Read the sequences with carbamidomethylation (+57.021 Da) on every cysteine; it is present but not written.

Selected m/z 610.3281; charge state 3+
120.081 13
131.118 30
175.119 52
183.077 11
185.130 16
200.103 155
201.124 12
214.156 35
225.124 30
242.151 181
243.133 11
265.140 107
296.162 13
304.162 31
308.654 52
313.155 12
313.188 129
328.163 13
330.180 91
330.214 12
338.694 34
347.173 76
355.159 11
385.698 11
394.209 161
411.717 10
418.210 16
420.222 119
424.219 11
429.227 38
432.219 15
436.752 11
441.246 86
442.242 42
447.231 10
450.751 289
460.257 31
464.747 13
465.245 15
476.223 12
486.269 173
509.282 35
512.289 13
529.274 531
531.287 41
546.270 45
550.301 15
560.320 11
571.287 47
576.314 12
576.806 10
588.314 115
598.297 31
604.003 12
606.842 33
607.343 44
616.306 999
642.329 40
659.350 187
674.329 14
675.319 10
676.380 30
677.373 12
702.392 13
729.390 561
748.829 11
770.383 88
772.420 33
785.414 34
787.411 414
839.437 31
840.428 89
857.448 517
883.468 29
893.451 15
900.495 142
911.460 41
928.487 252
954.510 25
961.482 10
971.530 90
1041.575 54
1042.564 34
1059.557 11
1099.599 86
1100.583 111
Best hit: IQAQFAQLAQLSPQER at M+1 0.90
PTMs: none
Chemical formula: C80H130N24O25
Monoisotopic mass: 1826.9639 Da
Explained intensity: 79%
Bonds covered: 14 of 15
Source protein: Signal transducer and activator of transcription 5A (STAT5A, P42229)
Position in protein: 182-197
Organism: Homo sapiens
Neutral mass: 1827.962 Da (M+1 peak)
Order not fixed by the main ion series: I1-Q2
Ions assigned: {"175.119": "y1", "304.162": "y2", "432.219": "y3", "529.274": "y4", "265.140": "y4++", "616.306": "y5", "308.654": "y5++", "729.390": "y6", "857.448": "y7", "429.227": "y7++", "928.487": "y8", "464.747": "y8++", "1041.575": "y9", "242.151": "b2", "313.188": "b3", "441.246": "b4", "588.314": "b5", "659.350": "b6", "787.411": "b7", "900.495": "b8", "971.530": "b9", "1099.599": "b10", "598.297": "y5-H2O", "839.437": "y7-H2O", "840.428": "y7-NH3", "420.222": "y7-H2O++", "911.460": "y8-NH3", "512.289": "y9-H2O++", "576.314": "y10-H2O++", "576.806": "y10-NH3++", "225.124": "b2-NH3", "296.162": "b3-NH3", "424.219": "b4-NH3", "571.287": "b5-NH3", "642.329": "b6-NH3", "770.383": "b7-NH3", "883.468": "b8-NH3", "954.510": "b9-NH3", "214.156": "a2", "560.320": "a5", "185.130": "int. LA", "200.103": "int. QA", "201.124": "int. LS", "328.163": "int. QAQ", "347.173": "int. AQF", "355.159": "int. PQE", "418.210": "int. AQFA", "460.257": "int. FAQL", "120.081": "imm. F", "465.245": "y8++ 13C"}

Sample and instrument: The analysed material came from Homo sapiens. The peptides come from proteins digested with trypsin. The fragmentation method was HCD.